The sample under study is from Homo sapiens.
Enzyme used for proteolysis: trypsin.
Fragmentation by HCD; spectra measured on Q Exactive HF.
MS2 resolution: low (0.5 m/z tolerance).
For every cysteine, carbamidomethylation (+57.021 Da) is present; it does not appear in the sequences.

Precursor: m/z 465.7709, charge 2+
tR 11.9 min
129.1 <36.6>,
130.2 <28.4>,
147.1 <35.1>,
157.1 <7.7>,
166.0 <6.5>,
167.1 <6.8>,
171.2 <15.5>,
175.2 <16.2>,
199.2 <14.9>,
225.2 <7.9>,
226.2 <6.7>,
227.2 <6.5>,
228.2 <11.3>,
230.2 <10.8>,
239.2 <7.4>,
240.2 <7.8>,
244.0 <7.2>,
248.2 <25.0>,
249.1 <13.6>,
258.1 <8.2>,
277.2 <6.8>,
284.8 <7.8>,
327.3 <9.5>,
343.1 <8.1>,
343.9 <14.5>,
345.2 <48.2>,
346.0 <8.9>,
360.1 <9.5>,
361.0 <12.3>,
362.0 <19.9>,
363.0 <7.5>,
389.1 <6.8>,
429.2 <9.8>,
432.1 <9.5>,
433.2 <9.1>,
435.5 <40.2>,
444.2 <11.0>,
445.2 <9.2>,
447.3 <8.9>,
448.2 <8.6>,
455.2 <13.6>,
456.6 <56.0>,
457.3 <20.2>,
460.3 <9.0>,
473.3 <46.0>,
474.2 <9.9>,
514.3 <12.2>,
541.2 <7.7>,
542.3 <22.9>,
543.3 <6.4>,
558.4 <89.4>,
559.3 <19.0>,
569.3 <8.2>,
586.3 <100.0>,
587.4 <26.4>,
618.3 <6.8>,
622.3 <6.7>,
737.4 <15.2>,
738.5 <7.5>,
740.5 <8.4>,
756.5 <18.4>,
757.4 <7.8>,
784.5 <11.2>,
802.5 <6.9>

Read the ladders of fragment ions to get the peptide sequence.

Neutral precursor mass: 929.527 Da, from m/z 465.7709 at charge 2+.

y series | from C-terminus | start H2O + H+ (19.018):
y1 175.2: +156.2 = R
y 473.3: +298.1 = an open gap
y 586.3: +113.0 = L/I
y 802.5: +216.2 = a gap consistent with D + T, or E + S
From the final y ion to the full peptide (MH+): 128.0 = K/Q

b series, read from the N-terminus, starting from a proton (1.007):
b2 258.1: +257.1 = a gap consistent with A + W, or C(+57.02) + P, or E + K/Q, or R + T
b 756.5: +498.4 = an open gap
Delta mass, final b ion to full peptide (MH+ minus water): 156.0 = R

The complement of y 802.5 lies 129.1 from b 258.1: E
The complement of y 586.3 lies 87.1 from b 258.1: S

That gives (K/Q)ESL<298.1>R; these steps do not settle the rest. L is written for L/I.

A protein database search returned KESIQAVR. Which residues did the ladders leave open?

298.1: QAV, 298.164 by calculation
Whole peptide: calculated 929.529 Da, measured 929.527.

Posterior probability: 0.90
Assignments:
ion	m/z
y1	175.2
y4	473.3
y5	586.3
y7	802.5
b2	258.1
b7	756.5
y1-H2O	157.1
b2-H2O	240.2
a2	230.2
y3-H2O or b3-H2O	327.3
y3 or b3	345.2
b5-NH3 or y5-NH3	569.3
prec-H2O(2+)	456.6
y4 M+1	474.2
y5 M+1	587.4
b7 M+1	757.4